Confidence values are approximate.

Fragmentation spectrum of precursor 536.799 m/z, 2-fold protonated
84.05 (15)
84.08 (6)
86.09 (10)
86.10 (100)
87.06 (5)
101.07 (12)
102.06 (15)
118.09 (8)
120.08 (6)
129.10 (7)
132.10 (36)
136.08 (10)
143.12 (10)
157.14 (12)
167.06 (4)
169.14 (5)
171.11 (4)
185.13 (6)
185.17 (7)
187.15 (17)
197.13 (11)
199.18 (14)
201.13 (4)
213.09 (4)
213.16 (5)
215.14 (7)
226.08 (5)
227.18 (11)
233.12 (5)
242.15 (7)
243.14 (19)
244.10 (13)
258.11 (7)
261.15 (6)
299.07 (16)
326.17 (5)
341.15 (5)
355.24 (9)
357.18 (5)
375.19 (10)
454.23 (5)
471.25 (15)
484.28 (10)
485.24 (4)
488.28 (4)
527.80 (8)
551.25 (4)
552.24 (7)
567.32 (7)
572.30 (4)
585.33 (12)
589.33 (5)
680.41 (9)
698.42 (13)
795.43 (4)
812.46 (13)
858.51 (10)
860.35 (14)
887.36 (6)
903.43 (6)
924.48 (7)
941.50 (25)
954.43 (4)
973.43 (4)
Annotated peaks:
ion	m/z
immonium E-H2O	84.05
immonium L/I	86.10
immonium N	87.06
immonium Q	101.07
immonium E	102.06
y1	132.10
internal TL-CO	187.15
internal TL-H2O	197.13
a2	199.18
internal TL	215.14
internal NE-H2O	226.08
b2	227.18
internal LQ	242.15
y2-H2O	243.14
internal NE	244.10
internal QE	258.11
y2	261.15
b3	355.24
y3-H2O	357.18
y3	375.19
y4-NH3	471.25
b4	484.28
y4	488.28
prec-H2O^2	527.80
b5-H2O	567.32
y5-NH3	572.30
b5	585.33
y5	589.33
b6-H2O	680.41
b6	698.42
b7-NH3	795.43
b7	812.46
b8-NH3	924.48
b8	941.50
Candidate peptides:
* ILQETLNEL (prob. 99%)
Explained intensity: 70%
Bonds covered: 7 of 8
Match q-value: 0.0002
Organism: Homo sapiens
Observed mass: 1071.583 Da

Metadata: This sample is of Homo sapiens origin. The sample: run type: fraction series; strain: SK-N-MC expressing HLA-A*02:01; material: cells; health: Ewing sarcoma; treatment: interferon gamma; dose: 100 IU/mL; time: 24 h; extract: HLA class I peptides (bb7.2 immunoprecipitation); fraction: 1. There was no protease digestion in this experiment. MS instrument: Orbitrap Fusion | fragmentation: HCD.